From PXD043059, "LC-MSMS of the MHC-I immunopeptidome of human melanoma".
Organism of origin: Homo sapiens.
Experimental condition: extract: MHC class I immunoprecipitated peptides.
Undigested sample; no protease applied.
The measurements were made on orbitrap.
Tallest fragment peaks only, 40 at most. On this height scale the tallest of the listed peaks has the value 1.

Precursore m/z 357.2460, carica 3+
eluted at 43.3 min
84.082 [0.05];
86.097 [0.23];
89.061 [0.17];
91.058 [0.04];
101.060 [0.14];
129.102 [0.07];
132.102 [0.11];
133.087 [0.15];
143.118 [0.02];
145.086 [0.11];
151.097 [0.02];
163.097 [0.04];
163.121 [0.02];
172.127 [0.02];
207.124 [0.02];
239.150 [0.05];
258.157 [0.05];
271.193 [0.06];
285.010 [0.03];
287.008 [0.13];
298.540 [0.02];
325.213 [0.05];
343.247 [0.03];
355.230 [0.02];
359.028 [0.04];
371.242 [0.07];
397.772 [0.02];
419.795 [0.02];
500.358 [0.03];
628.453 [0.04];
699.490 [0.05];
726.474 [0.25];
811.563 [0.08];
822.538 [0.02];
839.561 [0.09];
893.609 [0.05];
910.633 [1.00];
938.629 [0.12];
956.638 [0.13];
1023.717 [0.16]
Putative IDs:
#1 RTIAKRLVL	near certain
Formula: C48H92N16O11 | Theoretical neutral mass: 1068.7131 Da | Error: +2.8 ppm | Protein match: Ribonuclease P protein subunit p21 (RPP21, Q9H633) | Taxon: Homo sapiens
Peaks accounted for:
84.082 K-NH3 immonium
86.097 L/I immonium
132.102 y1
258.157 b2
343.247 a3
355.230 b6-NH3^2
371.242 b3
500.358 y4
628.453 y5
699.490 y6
726.474 b6
811.563 a7
822.538 b7-NH3
839.561 b7
910.633 a8
938.629 b8